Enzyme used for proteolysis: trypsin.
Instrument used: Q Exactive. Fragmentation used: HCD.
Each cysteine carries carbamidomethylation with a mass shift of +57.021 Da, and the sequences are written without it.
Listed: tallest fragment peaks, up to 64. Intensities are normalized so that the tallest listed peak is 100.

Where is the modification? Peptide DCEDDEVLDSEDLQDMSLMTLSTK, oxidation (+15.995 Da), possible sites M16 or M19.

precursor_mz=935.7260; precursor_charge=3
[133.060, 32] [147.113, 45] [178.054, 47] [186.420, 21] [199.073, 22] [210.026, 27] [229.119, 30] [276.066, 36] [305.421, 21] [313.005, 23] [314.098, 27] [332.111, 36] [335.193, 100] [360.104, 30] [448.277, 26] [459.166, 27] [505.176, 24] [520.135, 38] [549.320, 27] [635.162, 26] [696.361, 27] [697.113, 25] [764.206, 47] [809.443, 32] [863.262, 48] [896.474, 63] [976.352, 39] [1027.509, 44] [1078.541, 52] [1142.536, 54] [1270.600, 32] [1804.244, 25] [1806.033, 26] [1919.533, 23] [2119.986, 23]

y6 at 696.361, y7 at 809.443 and y8 at 896.474: consistent with M19, not with M16. The position is M19, as in DCEDDEVLDSEDLQDMSLM(+15.99)TLSTK.

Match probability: 0.99
Identified fragments:
147.113 y1
229.119 int(EV)
276.066 b2
314.098 int(DSE-18)
332.111 int(DSE)
335.193 y3
360.104 int(EDD)
448.277 y4
520.135 b4
549.320 y5
635.162 b5
696.361 y6
764.206 b6
809.443 y7
863.262 b7
896.474 y8
976.352 b8
1027.509 y9
1078.541 y10-64
1142.536 y10
1270.600 y11